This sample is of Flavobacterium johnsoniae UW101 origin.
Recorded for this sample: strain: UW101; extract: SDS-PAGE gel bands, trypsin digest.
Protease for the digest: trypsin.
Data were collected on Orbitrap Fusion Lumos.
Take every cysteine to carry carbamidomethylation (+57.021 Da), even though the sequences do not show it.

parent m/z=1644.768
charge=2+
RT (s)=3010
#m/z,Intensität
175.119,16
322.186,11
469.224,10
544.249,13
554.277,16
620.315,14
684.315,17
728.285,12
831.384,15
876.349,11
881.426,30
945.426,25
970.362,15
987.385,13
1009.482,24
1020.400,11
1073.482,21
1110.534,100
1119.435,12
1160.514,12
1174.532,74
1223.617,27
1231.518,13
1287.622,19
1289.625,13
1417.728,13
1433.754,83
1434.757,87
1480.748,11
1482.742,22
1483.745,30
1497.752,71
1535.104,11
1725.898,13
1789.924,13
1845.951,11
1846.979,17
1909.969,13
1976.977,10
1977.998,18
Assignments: y9-CH4SO (1110.534), y12-CH4SO isotope (1434.757), y12-CH4SO (1433.754), y9 (1174.532), y12 (1497.752), y7-CH4SO (881.426), y10-CH4SO (1223.617), y7 (945.426), y8-CH4SO (1009.482), y8 (1073.482), y10 (1287.622), y5 (684.315), y1 (175.119), y6 (831.384), y5-CH4SO (620.315), b13-NH3 (1231.518), y17 (1909.969), b11-NH3 (987.385), b8-NH3 (728.285), y12-NH3 (1480.748), y2 (322.186), b9 (876.349), y3 (469.224)
Top hit: LSDNNSGGMGAMIMGGANLPLITQNFNTM(+15.99)FR
How sure: fairly high, 90%
Monoisotopic mass: 3287.5196 Da | Explained intensity: 74% | Bond coverage: 12 of 30 | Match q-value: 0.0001 | Source protein: Hypothetical lipoprotein (Fjoh_5006, A5F9W8) | Precursor neutral mass: 3287.521 Da | Stretches of unproven order: L1-M9, G10-M14, G15-L19, P20-L21, N27-T28